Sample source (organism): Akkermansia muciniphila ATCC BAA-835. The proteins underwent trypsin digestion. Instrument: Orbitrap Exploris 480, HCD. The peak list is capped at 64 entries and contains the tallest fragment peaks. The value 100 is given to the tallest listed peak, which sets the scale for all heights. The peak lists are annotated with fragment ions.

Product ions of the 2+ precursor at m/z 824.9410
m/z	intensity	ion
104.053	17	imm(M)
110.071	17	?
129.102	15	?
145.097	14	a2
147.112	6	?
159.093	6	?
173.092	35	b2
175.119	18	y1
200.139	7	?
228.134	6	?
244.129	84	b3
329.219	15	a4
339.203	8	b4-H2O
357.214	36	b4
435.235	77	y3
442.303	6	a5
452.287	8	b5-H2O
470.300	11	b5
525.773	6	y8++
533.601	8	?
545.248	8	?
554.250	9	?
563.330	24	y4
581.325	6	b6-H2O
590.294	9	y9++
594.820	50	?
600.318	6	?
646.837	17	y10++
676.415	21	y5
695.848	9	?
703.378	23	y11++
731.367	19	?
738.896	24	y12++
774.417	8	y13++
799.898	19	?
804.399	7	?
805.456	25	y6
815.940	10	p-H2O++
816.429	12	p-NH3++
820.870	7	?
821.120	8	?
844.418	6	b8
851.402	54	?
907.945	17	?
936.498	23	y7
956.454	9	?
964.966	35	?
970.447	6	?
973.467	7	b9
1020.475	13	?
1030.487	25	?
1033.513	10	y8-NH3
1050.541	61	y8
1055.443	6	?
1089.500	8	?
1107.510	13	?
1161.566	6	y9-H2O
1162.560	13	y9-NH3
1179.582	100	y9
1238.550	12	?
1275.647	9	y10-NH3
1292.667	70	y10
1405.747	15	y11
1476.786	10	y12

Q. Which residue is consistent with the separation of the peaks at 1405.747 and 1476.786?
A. With a residue mass of 71.037, alanine (A) matches the gap of 71.039.

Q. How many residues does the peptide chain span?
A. Residues: 14.

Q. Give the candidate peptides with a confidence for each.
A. {"TAALLENMELKPYR": "firm, 99%"}
Probably co-isolated: GTIRGDFGTDSMMNICHASDSRESAAVELAR (4+, m/z 825.13): b8 804.399, b10 1020.475, b11 1107.510, b12 1238.550